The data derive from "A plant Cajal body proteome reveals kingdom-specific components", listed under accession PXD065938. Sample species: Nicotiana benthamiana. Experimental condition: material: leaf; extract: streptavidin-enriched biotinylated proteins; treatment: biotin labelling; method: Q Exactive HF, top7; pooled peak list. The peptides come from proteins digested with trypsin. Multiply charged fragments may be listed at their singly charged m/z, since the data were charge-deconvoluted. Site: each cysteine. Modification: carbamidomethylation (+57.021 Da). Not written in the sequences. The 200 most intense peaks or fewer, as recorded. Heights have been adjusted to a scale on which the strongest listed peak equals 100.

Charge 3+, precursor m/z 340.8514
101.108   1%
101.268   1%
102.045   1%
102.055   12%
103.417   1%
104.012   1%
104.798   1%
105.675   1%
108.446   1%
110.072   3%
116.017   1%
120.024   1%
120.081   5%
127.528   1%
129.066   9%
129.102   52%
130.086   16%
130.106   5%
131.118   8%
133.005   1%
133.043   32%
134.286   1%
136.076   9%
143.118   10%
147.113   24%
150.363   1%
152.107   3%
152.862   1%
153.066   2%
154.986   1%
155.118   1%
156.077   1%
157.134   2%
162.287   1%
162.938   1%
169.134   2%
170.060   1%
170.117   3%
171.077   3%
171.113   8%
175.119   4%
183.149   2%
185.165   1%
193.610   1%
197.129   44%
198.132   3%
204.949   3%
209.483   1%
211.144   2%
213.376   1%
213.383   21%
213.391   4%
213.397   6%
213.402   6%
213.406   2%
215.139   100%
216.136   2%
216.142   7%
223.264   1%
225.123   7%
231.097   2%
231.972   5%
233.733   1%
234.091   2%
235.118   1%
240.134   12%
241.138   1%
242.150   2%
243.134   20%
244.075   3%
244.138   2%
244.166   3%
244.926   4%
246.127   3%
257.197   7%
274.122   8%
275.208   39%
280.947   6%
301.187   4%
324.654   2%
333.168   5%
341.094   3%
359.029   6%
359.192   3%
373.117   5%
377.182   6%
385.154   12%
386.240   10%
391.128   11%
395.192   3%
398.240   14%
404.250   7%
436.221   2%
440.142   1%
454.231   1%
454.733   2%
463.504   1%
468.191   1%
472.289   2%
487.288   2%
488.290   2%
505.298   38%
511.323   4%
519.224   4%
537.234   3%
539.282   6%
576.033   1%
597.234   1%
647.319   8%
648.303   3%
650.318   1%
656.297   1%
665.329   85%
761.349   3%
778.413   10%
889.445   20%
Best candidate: LEICTEKK (confidence 99%)
PTMs: only the fixed ones
Elemental formula: C43H77N11O15S
Matched intensity: 64%
Bonds covered: 7 of 7
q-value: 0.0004
Explained peaks: 215.139 is a2+; 665.329 is y5+; 129.102 is y1-H2O+; 275.208 is y2+; 505.298 is y4+; 133.043 is immonium C(cam); 147.113 is y1+; 243.134 is b2+; 889.445 is y7-H2O+; 130.086 is y1-NH3+; 102.055 is immonium E; 391.128 is internal-CTE; 386.240 is y3-H2O+; 778.413 is y6+; 647.319 is y5-H2O+; 274.122 is internal-IC; 216.142 is a2+ isotope; 404.250 is y3+; 225.123 is b2-H2O+; 257.197 is y2-H2O+; 333.168 is y5++; 130.106 is y1-H2O+ isotope; 373.117 is internal-CTE-H2O; 519.224 is internal-CTEK; 246.127 is internal-IC-CO; 648.303 is y5-NH3+; 359.192 is internal-TEK; 324.654 is y5-NH3++; 231.097 is internal-TE; 244.138 is b2+ isotope; 487.288 is y4-H2O+; 101.108 is immonium K; 454.231 is y7++